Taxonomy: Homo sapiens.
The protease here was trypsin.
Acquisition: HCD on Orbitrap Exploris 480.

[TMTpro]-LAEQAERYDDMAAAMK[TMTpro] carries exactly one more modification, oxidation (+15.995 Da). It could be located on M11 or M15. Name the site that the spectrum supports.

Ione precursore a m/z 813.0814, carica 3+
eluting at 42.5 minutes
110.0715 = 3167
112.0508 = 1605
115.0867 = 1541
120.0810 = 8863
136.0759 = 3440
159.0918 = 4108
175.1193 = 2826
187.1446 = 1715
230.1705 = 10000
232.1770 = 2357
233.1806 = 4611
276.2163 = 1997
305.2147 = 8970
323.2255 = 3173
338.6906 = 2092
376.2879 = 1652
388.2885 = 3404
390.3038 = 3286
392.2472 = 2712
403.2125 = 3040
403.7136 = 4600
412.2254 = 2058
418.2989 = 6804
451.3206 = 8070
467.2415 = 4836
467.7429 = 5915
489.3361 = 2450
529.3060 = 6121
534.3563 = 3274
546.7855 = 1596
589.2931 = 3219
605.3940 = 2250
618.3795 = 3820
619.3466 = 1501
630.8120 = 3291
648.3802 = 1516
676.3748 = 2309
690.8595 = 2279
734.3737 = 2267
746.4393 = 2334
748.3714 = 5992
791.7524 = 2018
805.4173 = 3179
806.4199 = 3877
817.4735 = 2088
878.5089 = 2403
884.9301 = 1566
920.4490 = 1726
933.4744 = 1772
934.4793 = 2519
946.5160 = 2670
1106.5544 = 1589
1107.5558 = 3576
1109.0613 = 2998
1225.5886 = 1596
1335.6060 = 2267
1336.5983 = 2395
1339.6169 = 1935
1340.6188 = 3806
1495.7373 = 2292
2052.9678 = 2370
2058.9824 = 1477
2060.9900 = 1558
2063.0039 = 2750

The site that agrees with b13^2 at 884.9301 and b14^2 at 920.4490 is M15 and not M11. The peptide is [TMTpro]-LAEQAERYDDMAAAM[Oxidation]K[TMTpro], with the modification on M15.

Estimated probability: 0.98
Labelled peaks:
- y1, 451.32
- b1, 418.30
- b2, 489.34
- b3, 618.38
- b4, 746.44
- b5, 817.47
- b6, 946.52
- b9^2, 690.86
- b10, 1495.74
- b10^2, 748.37
- b13^2, 884.93
- b14^2, 920.45
- y2-CH4SO, 534.36
- y3-CH4SO, 605.39
- y6-CH4SO, 878.51
- a1, 390.30
- parent-CH4SO^3, 791.75
- Imm-Y, 136.08
- cleaved tag, 305.21